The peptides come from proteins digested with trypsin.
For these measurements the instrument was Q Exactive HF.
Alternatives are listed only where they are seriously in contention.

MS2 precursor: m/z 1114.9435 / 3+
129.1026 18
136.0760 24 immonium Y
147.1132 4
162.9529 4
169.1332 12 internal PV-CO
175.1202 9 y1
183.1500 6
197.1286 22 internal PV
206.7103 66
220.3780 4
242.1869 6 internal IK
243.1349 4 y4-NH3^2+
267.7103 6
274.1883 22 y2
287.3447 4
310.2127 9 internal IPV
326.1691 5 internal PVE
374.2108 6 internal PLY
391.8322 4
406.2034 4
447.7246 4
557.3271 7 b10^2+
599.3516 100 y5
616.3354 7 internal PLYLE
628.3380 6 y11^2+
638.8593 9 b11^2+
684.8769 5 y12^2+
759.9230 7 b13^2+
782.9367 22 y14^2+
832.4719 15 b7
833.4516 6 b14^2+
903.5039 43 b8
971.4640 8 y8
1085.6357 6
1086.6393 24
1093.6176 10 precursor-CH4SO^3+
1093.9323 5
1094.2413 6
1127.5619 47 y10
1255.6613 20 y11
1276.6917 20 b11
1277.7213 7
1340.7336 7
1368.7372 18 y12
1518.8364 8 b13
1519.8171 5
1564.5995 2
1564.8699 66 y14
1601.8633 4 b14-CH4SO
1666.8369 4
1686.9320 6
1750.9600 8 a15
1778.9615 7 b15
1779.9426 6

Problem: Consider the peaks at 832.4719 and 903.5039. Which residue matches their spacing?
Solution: For a gap of 71.0320, the match is alanine (A), with residue mass 71.0371.

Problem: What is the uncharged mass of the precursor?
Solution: The calculation (m/z − 1.00728) × 3 returns 3341.809 Da.

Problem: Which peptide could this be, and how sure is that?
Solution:
  IRNLTYAAPLYLEM(ox)IPVIKGVEQDPVEVR (high)

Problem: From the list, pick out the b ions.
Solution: b7, b8, b10, b11, b13, b14 and b15.